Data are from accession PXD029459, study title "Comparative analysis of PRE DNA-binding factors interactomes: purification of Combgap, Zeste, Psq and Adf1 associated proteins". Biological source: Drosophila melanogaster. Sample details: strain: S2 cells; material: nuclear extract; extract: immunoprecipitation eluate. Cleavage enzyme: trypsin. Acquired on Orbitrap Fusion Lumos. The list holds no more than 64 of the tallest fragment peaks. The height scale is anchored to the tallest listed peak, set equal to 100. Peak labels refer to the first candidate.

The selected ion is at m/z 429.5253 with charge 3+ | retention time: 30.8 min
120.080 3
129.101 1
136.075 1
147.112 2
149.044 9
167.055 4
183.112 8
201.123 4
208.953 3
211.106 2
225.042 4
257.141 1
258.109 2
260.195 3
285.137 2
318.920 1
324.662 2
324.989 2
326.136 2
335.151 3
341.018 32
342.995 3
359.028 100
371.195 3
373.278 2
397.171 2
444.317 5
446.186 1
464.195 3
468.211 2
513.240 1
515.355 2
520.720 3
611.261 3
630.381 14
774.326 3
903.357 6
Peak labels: y(2) (335.15); y(3) (464.20); y(4) (611.26); y(5) (774.33); y(6) (903.36); y(7)^2 (520.72); b(4) (513.24); y(3)-18 (446.19); immonium F (120.08); immonium Y (136.08)
Proposed sequence: VFHEYFEC[Carbamidomethyl]R (90%)
Formula: C59H79N15O16S; Cleavages seen: 6 of 8; From protein: Sister chromatid cohesion protein DCC1 (Dmel\CG11788, Q4V3Z5); Organism: Drosophila melanogaster; Neutral mass: 1285.554 Da